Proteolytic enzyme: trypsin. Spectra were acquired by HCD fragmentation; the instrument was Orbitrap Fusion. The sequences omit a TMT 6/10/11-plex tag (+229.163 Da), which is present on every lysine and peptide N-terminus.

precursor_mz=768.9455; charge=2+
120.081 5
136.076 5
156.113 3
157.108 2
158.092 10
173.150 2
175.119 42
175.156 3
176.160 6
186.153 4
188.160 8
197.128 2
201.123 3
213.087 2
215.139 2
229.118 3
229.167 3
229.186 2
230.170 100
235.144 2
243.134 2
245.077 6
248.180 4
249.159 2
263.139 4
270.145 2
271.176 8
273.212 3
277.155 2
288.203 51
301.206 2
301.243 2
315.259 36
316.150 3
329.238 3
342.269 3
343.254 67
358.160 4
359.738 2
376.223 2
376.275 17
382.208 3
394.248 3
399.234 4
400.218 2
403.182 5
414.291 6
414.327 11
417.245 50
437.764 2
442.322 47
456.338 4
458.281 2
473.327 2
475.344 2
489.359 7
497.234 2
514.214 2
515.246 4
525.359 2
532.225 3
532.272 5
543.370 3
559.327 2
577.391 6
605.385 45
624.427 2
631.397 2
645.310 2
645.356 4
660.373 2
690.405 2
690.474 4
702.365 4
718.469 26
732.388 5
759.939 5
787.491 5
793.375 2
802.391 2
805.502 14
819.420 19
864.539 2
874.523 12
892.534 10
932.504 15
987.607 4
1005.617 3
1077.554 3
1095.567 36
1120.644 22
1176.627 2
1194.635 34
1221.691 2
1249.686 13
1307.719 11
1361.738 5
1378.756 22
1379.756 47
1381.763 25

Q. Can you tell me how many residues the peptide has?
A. Number of residues: 11.

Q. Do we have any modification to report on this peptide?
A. No modifications to list.

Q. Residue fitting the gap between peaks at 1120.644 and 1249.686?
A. Difference 129.042, in line with glutamate (E) (residue mass 129.043).

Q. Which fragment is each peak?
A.
136.076 → immonium Y
157.108 → y1-H2O+
158.092 → y1-NH3+
175.119 → y1+
201.123 → internal IS
215.139 → internal EL-CO
229.118 → internal LD
230.170 → whole tag
235.144 → internal VY-CO
243.134 → internal EL
245.077 → internal DE
249.159 → internal YI-CO
263.139 → internal VY
271.176 → y2-NH3+
277.155 → internal YI
288.203 → y2+
315.259 → a1+
316.150 → internal SLD
343.254 → b1+
358.160 → internal LDE
376.223 → internal VYI
399.234 → y3-H2O+
400.218 → y3-NH3+
403.182 → internal SSLD
414.327 → a2+
417.245 → y3+
442.322 → b2+
515.246 → y4-NH3+
532.272 → y4+
577.391 → a3+
605.385 → b3+
645.356 → y5+
690.474 → a4+
718.469 → b4+
732.388 → y6+
759.939 → prec-H2O++
787.491 → b5-H2O+
802.391 → y7-NH3+
805.502 → b5+
819.420 → y7+
864.539 → a6+
874.523 → b6-H2O+
892.534 → b6+
932.504 → y8+
987.607 → b7-H2O+
1005.617 → b7+
1077.554 → y9-H2O+
1095.567 → y9+
1120.644 → b8+
1176.627 → y10-H2O+
1194.635 → y10+
1221.691 → a9+
1249.686 → b9+

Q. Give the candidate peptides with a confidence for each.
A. LVYISSLDELR
Chance of being right: 99%

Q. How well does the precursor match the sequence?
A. That is an error of +0.2 ppm, since the calculated m/z is 768.9454.

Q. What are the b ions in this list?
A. b1, b2, b3, b4, b5, b6, b7, b8 and b9.

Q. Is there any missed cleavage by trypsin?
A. The peptide contains none.